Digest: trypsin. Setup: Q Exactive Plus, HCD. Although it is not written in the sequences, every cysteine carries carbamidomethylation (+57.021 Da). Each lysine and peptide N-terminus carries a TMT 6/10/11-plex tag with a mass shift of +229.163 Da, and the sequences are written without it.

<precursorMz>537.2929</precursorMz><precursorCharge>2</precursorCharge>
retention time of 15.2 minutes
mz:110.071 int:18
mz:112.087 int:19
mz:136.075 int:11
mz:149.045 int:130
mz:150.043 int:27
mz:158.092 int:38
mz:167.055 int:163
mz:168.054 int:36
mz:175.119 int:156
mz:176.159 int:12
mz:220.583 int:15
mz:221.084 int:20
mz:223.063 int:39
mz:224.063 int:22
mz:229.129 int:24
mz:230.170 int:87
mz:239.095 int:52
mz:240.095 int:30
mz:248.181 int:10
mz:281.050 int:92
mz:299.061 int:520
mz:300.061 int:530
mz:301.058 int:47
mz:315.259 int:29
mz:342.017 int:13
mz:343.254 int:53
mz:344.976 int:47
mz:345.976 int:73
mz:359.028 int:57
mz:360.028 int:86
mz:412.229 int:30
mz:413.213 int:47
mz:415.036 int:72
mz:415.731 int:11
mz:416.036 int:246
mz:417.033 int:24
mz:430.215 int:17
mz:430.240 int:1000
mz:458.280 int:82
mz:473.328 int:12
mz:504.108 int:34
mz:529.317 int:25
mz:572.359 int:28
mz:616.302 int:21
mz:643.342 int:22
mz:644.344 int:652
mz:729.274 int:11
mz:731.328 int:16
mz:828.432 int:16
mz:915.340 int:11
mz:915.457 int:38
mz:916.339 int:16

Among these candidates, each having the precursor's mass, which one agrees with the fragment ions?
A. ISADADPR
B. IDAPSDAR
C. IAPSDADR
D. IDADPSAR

Answer: D (IDADPSAR). b and y ions with a match: 3 for A, 7 for B, 3 for C and 9 for D.

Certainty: confident, 99%
Fragment annotation: imm. R-NH3 112.087 | y1-NH3 158.092 | y1 175.119 | y2-NH3 229.129 | cleaved tag 230.170 | a1 315.259 | b1 343.254 | y4-H2O 412.229 | y4-NH3 413.213 | y4 430.240 | b2 458.280 | b3 529.317 | y6 616.302 | b4 644.344 | y7 731.328 | b6 828.432